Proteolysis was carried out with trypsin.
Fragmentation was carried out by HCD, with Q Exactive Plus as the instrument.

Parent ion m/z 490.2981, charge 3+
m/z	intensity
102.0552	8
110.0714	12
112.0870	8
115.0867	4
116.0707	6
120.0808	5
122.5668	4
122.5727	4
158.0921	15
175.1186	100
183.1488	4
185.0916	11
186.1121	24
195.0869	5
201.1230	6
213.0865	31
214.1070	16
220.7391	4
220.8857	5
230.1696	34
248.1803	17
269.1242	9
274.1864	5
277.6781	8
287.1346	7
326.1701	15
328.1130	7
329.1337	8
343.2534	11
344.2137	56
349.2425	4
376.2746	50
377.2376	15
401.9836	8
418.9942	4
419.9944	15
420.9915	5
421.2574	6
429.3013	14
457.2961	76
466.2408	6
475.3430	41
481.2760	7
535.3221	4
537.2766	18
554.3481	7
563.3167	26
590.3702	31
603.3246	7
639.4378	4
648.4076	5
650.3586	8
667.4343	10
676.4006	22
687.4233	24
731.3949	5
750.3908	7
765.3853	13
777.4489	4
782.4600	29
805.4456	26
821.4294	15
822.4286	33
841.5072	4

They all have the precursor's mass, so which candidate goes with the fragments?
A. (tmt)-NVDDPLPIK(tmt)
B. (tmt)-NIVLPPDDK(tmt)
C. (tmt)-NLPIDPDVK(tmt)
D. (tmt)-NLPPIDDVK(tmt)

C, sequence (tmt)-NLPIDPDVK(tmt). Matching the b and y ions to the spectrum gives 2 for A, 3 for B, 9 for C and 6 for D.

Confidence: secure
Fragment ions:
b2 457.2961
b1 344.2137
y1 376.2746
y2 475.3430
whole tag 230.1696
y3 590.3702
b5 782.4600
y4 687.4233
int PID 326.1701
a2 429.3013
b4 667.4343
int DPD 328.1130
b3 554.3481
a4 639.4378